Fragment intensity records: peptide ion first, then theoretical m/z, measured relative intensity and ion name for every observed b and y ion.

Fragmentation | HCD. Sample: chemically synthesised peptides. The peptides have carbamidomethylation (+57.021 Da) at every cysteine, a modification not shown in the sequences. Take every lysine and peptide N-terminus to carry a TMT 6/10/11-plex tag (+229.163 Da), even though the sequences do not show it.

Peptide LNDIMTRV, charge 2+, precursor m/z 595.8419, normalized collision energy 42
118.0863 2 y1
274.1874 5 y2
343.2543 12 b1
375.2350 4 y3
457.2972 10 b2
506.2755 4 y4
537.3024 7 b7++
572.3242 100 b3
619.3596 31 y5
685.4082 31 b4
734.3865 3 y6
816.4487 14 b5
848.4294 8 y7
917.4964 6 b6

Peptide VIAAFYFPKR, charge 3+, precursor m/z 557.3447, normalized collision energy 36
175.1190 43 y1
315.2184 15 y3++
329.2386 50 b1
388.7527 11 y4++
442.3227 24 b2
470.2843 7 y5++
513.3598 37 b3
532.3768 1 y2
543.8185 7 y6++
579.3371 10 y7++
584.3969 86 b4
614.8557 26 y8++
629.4296 27 y3
671.3976 71 y9++
731.4653 100 b5
748.4575 26 b9++
776.4980 16 y4
894.5287 46 b6
939.5613 16 y5
1041.5970 12 b7
1086.6298 16 y6
1157.6669 17 y7
1228.7040 18 y8
1341.7881 9 y9

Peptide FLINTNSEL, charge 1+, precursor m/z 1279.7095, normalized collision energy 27
377.2386 33 b1
490.3227 66 b2
563.2672 1 y5
603.4067 100 b3
677.3101 3 y6
717.4497 54 b4
790.3941 1 y7
818.4974 39 b5
903.4782 4 y8
932.5403 32 b6
1019.5723 26 b7
1148.6149 56 b8

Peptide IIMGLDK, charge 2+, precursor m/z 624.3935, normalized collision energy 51
343.2543 100 b1
376.2757 45 y1
456.3383 35 b2
491.3027 10 y2
587.3788 12 b3
604.3867 3 y3
644.4003 10 b4
661.4082 7 y4
757.4844 1 b5
792.4487 5 y5
872.5113 1 b6
905.5328 1 y6

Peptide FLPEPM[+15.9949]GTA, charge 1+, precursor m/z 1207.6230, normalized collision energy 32
377.2386 64 b1
395.1595 1 y4
490.3227 100 b2
492.2122 43 y5
587.3754 5 b3
716.4180 57 b4
718.3076 11 y7
813.4708 2 b5
831.3917 3 y8
960.5062 1 b6

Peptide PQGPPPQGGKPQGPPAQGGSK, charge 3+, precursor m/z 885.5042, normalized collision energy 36
327.2230 1 b1
376.2757 11 y1
437.2532 3 y7++
455.2816 35 b2
463.3078 6 y2
485.7796 28 y8++
512.3030 56 b3
514.2903 4 y9++
520.3292 9 y3
577.3507 32 y4
609.3558 14 b4
626.8460 20 y11++
701.9140 100 b10++
705.4092 17 y5
706.4086 7 b5
750.4404 4 b11++
776.4464 8 y6
805.4749 8 y12++
814.4697 45 b12++
833.9857 8 y13++
842.9804 48 b13++
862.4964 13 y14++
873.4991 30 y7
891.5068 12 b14++
926.5257 3 y15++
931.5199 12 b7
970.5519 50 y8
975.0521 17 y16++
975.5517 20 b16++
988.5413 6 b8
1023.5784 31 y17++
1027.5734 48 y9
1039.5811 13 b17++
1045.5629 9 b9
1068.0917 3 b18++
1072.1049 33 y18++
1096.6024 5 b19++
1100.6156 29 y19++
1140.1185 4 b20++
1155.6320 7 y10
1252.6847 75 y11
1402.8207 21 b10
1627.9320 3 b12
1684.9535 3 b13
1723.9856 2 y14
1949.0969 3 y16

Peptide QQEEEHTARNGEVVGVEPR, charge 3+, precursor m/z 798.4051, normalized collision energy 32
175.1190 29 y1
272.1717 100 y2
358.2288 15 b1
401.2143 2 y3
486.2874 6 b2
500.2827 1 y4
505.7407 6 b6++
556.2645 4 b7++
557.3042 7 y5
591.7831 1 b8++
615.3300 9 b3
641.8467 2 y12++
656.3726 5 y6
669.8336 3 b9++
692.3706 1 y13++
726.8551 2 b10++
744.3726 13 b4
755.4410 9 y7
760.9000 10 y14++
819.8871 19 b12++
825.4213 4 y15++
869.4213 10 b13++
873.4152 22 b5
884.4836 2 y8
889.9426 3 y16++
918.9555 5 b14++
941.5051 7 y9
947.4662 23 b15++
954.4639 3 y17++
997.0005 8 b16++
1010.4741 7 b6
1018.4932 4 y18++
1055.5480 8 y10
1061.5217 15 b17++
1110.0481 7 b18++
1111.5217 5 b7
1182.5588 2 b8

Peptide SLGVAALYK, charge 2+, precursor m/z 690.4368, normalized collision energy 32
317.2022 98 b1
376.2757 100 y1
430.2863 69 b2
487.3078 53 b3
539.3391 75 y2
586.3762 74 b4
652.4232 35 y3
657.4133 44 b5
723.4603 32 y4
728.4504 36 b6
794.4974 42 y5
841.5345 27 b7
893.5658 9 y6
950.5872 26 y7
1004.5978 7 b8
1063.6713 2 y8

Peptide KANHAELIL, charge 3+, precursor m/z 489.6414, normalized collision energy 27
132.1019 6 y1
245.1860 8 y2
386.7577 1 b3++
455.2872 8 b4++
490.8057 7 b5++
555.3270 62 b6++
611.8691 100 b7++
668.4111 17 b8++

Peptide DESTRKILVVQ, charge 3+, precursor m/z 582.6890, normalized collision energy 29
147.0764 100 y1
246.1448 44 y2
345.1971 50 b1
409.7139 12 b5++
458.2973 3 y4
474.2397 26 b2
561.2718 3 b3
588.3429 6 b6++
593.3976 6 y8++
636.9137 53 y9++
644.8849 6 b7++
701.4269 94 b8++
750.9611 91 b9++
800.4954 56 b10++

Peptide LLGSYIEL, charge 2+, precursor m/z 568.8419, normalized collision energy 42
132.1019 24 y1
343.2543 43 b1
456.3383 26 b2
513.3598 25 b3
600.3918 100 b4
763.4551 51 b5
876.5392 7 b6

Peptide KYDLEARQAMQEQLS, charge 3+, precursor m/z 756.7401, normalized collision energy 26
106.0499 4 y1
219.1339 32 y2
294.2177 4 b1++
347.1925 7 y3
375.7494 4 b2++
433.2628 86 b3++
489.8049 4 b4++
554.3262 18 b5++
589.8447 4 b6++
667.8953 7 b7++
731.9246 7 b8++
767.4431 14 b9++
832.9634 25 b10++
865.5184 7 b3
896.9926 29 b11++
961.5139 61 b12++
1025.5432 100 b13++
1161.5681 4 y10
1403.6947 11 y12